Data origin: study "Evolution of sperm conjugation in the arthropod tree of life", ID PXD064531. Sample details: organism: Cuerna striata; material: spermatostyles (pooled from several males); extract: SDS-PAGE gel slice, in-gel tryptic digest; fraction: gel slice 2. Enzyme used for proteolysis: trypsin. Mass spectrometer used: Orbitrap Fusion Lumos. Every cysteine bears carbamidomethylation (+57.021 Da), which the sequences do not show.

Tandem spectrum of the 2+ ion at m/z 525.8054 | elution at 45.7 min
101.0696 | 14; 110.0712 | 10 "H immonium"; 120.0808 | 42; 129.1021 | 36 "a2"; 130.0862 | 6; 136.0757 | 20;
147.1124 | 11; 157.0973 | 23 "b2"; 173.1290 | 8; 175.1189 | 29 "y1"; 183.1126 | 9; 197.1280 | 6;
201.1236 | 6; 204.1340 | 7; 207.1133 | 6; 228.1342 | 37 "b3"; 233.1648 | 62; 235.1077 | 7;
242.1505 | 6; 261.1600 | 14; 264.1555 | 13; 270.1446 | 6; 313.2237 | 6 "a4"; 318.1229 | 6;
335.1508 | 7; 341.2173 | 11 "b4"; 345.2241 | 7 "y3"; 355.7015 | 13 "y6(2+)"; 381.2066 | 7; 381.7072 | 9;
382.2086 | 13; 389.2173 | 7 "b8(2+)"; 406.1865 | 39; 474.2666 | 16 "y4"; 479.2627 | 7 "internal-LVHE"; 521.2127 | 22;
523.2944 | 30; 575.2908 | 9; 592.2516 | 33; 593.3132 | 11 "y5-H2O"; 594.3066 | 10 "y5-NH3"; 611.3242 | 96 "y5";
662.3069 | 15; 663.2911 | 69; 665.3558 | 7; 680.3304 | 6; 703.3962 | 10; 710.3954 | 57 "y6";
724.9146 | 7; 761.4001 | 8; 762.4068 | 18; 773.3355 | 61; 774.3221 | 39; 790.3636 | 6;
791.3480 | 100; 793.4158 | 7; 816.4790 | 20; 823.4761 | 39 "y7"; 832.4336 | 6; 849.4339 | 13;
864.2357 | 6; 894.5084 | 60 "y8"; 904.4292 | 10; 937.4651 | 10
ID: GVALVHEAVR (confident, 99%)
Error: -1.8 ppm
Explained intensity: 36%
Bond coverage: 8 of 9
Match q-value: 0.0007